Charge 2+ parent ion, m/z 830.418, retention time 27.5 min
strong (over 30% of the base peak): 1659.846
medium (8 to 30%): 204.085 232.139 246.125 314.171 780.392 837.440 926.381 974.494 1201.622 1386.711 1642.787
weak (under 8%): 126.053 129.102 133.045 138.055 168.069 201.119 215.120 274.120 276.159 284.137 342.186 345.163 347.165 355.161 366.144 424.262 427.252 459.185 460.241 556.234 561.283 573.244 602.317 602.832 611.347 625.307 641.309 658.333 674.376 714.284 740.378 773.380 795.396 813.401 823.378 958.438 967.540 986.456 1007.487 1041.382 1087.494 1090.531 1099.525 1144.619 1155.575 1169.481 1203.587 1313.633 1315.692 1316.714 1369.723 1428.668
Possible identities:
1. C[Carbamidomethyl]LANGGIHYITLDGR [99%]
Elemental formula: C71H114N22O22S | Intensity explained: 34% | Protein: IgGFc-binding protein (FCGBP, Q9Y6R7) | Organism: Homo sapiens | Residues the ladder does not order: C1-L2, G14-R15
Peak assignments: 232.14 -> y2, 974.49 -> y8, 246.13 -> a2, 1386.71 -> y13, 837.44 -> y7, 1201.62 -> y11, 1428.67 -> b13, 1315.69 -> y12, 986.46 -> b9, 674.38 -> y6, 1099.53 -> b10, 274.12 -> b2, 345.16 -> b3, 823.38 -> b8, 460.24 -> y4, 658.33 -> y12^2, 1144.62 -> y10, 347.17 -> y3, 573.24 -> b6, 1313.63 -> b12, 133.05 -> a1

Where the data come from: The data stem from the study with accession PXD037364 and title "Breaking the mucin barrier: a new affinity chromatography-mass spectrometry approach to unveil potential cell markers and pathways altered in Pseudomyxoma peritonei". Species in the dataset: Homo sapiens and Trypanosoma cruzi cruzi. Proteins were proteolysed with trypsin. Run on TripleTOF 6600.